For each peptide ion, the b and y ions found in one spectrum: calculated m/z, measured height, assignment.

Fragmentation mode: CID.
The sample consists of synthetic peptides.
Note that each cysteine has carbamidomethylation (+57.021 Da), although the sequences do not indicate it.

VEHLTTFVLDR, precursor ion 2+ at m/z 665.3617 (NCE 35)
290.146 2 (y2); 366.177 19 (b3); 403.230 4 (y3); 479.261 13 (b4); 502.298 5 (y4); 551.306 100 (y9 2+); 580.309 7 (b5); 615.828 6 (y10 2+)
649.367 10 (y5); 681.357 3 (b6); 750.414 18 (y6); 828.425 3 (b7); 851.462 60 (y7); 927.493 6 (b8); 964.546 29 (y8); 1040.578 3 (b9)
1101.605 6 (y9); 1155.604 4 (b10)

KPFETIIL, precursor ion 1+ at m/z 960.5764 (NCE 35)
373.223 3 (b3); 502.266 6 (b4); 588.360 10 (y5); 603.314 9 (b5); 716.398 74 (b6); 735.429 2 (y6); 829.482 100 (b7); 832.482 4 (y7)

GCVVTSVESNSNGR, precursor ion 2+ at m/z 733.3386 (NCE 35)
218.059 5 (b2); 232.140 4 (y2); 317.128 21 (b3); 346.183 8 (y3); 416.196 18 (b4); 433.215 19 (y4); 517.244 23 (b5); 525.744 2 (y10 2+)
547.258 25 (y5); 575.278 4 (y11 2+); 604.276 18 (b6); 624.813 6 (y12 2+); 634.290 50 (y6); 703.344 34 (b7); 763.333 100 (y7); 832.387 15 (b8)
862.401 31 (y8); 919.419 11 (b9); 949.433 48 (y9); 1033.462 14 (b10); 1050.481 68 (y10); 1120.494 8 (b11); 1149.549 28 (y11); 1234.537 4 (b12)
1248.618 4 (y12); 1291.558 2 (b13)

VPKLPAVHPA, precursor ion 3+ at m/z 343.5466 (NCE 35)
187.108 3 (y2); 268.184 2 (b5 2+); 296.166 3 (y6 2+); 303.702 2 (b6 2+); 324.167 4 (y3); 325.223 3 (b3); 416.756 4 (y8 2+); 421.766 6 (b8 2+)
423.235 3 (y4); 438.307 1 (b4); 465.282 100 (y9 2+); 494.272 1 (y5); 591.325 2 (y6); 704.409 1 (y7)

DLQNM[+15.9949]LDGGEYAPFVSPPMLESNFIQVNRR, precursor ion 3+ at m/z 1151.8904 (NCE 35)
445.263 1 (y3); 471.220 1 (b4); 567.312 3 (y9 2+); 618.255 2 (b5); 631.834 5 (y10 2+); 688.376 3 (y11 2+); 731.339 3 (b6); 802.422 8 (y13 2+)
846.366 3 (b7); 850.949 80 (y14 2+); 894.465 100 (y15 2+); 903.388 6 (b8); 932.542 4 (y7); 943.999 13 (y16 2+); 960.409 2 (b9); 1017.533 5 (y17 2+)
1046.585 4 (y8); 1066.059 94 (y18 2+); 1089.452 7 (b10); 1101.578 28 (y19 2+); 1133.617 5 (y9); 1183.110 19 (y20 2+); 1247.631 8 (y21 2+); 1252.515 7 (b11)
1262.660 1 (y10); 1276.142 4 (y22 2+); 1304.652 21 (y23 2+); 1323.552 16 (b12); 1362.166 17 (y24 2+); 1375.744 1 (y11); 1418.708 10 (y25 2+); 1420.605 2 (b13)
1492.226 6 (y26 2+); 1506.785 2 (y12); 1549.247 8 (y27 2+); 1567.673 2 (b14); 1613.276 1 (y28 2+); 1640.276 2 (b29 2+); 1666.742 11 (b15); 1669.818 1 (y29 2+)
1753.774 6 (b16)

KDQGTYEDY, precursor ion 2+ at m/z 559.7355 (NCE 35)
182.081 25 (y1); 244.129 4 (b2); 297.108 46 (y2); 372.188 9 (b3); 411.685 3 (b7 2+); 426.151 14 (y3); 429.209 4 (b4); 469.199 23 (b8 2+)
530.257 49 (b5); 589.214 43 (y4); 690.262 6 (y5); 693.320 38 (b6); 747.283 14 (y6); 822.363 77 (b7); 875.342 6 (y7); 937.390 100 (b8)

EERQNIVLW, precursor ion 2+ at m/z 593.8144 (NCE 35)
205.097 41 (y1); 318.181 68 (y2); 385.693 3 (b6 2+); 415.194 2 (b3); 417.250 20 (y3); 435.227 18 (b7 2+); 491.769 73 (b8 2+); 530.334 2 (y4)
543.252 2 (b4); 657.295 2 (b5); 770.379 47 (b6); 772.435 1 (y6); 869.448 100 (b7); 928.536 1 (y7); 982.532 91 (b8)

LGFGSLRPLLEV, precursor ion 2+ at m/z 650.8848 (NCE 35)
247.129 3 (y2); 360.213 2 (y3); 462.235 2 (b5); 471.282 1 (b9 2+); 527.824 9 (b10 2+); 565.832 6 (y10 2+); 570.350 28 (y5); 575.319 5 (b6)
592.345 100 (b11 2+); 594.343 5 (y11 2+); 726.451 10 (y6); 731.420 33 (b7); 828.473 1 (b8); 839.535 5 (y7); 926.567 4 (y8); 941.557 9 (b9)
983.588 7 (y9); 1054.641 27 (b10); 1183.683 2 (b11)

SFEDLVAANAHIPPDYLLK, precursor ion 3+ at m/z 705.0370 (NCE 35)
235.108 5 (b2); 364.150 2 (b3); 423.242 1 (y7 2+); 479.177 3 (b4); 536.344 2 (y4); 548.313 2 (y9 2+); 578.275 6 (b11 2+); 583.832 2 (y10 2+)
592.261 9 (b5); 634.817 1 (b12 2+); 640.854 10 (y11 2+); 676.372 24 (y12 2+); 691.330 8 (b6); 711.891 12 (y13 2+); 761.425 60 (y14 2+); 762.367 18 (b7)
817.967 14 (y15 2+); 833.404 2 (b8); 845.477 16 (y7); 875.480 38 (y16 2+); 940.002 100 (y17 2+); 958.561 2 (y8)

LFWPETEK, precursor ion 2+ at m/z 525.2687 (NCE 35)
261.160 27 (b2); 395.193 18 (y6 2+); 447.239 18 (b3); 468.727 4 (y7 2+); 603.298 48 (y5); 789.378 100 (y6); 936.446 3 (y7)

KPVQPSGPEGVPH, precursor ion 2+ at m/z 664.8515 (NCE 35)
226.155 2 (b2); 253.130 29 (y2); 325.223 3 (b3); 409.219 2 (y4); 453.282 3 (b4); 460.745 2 (b9 2+); 489.256 2 (b10 2+); 538.262 2 (y5)
550.335 8 (b5); 552.278 2 (y11 2+); 587.317 4 (b12 2+); 600.804 9 (y12 2+); 635.315 6 (y6); 637.367 7 (b6); 692.336 2 (y7); 779.368 2 (y8)
876.421 21 (y9); 920.484 5 (b9); 977.505 2 (b10); 1004.480 2 (y10); 1076.573 100 (b11); 1103.548 3 (y11); 1200.601 1 (y12)

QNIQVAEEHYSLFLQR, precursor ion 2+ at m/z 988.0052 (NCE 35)
356.193 5 (b3); 416.262 15 (y3); 563.330 35 (y4); 676.414 10 (y5); 696.849 5 (y11 2+); 746.383 15 (y12 2+); 763.446 50 (y6); 783.400 5 (b7)
810.412 10 (y13 2+); 866.954 35 (y14 2+); 912.442 10 (b8); 923.976 20 (y15 2+); 926.509 50 (y7); 1049.501 10 (b9); 1063.568 60 (y8); 1192.611 50 (y9)
1212.564 15 (b10); 1321.654 45 (y10); 1392.691 100 (y11); 1412.680 10 (b12); 1491.759 30 (y12); 1559.749 10 (b13); 1619.818 15 (y13)

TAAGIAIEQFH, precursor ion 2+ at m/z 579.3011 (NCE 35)
173.092 2 (b2); 244.129 3 (b3); 301.151 5 (b4); 303.145 4 (y2); 414.235 29 (b5); 429.229 7 (y7 2+); 431.204 8 (y3); 457.740 4 (y8 2+)
485.272 15 (b6); 493.259 24 (y9 2+); 528.777 2 (y10 2+); 560.246 30 (y4); 598.356 10 (b7); 673.330 37 (y5); 727.398 9 (b8); 744.367 100 (y6)
855.457 5 (b9); 857.452 7 (y7); 914.473 19 (y8); 985.510 14 (y9); 1002.525 3 (b10)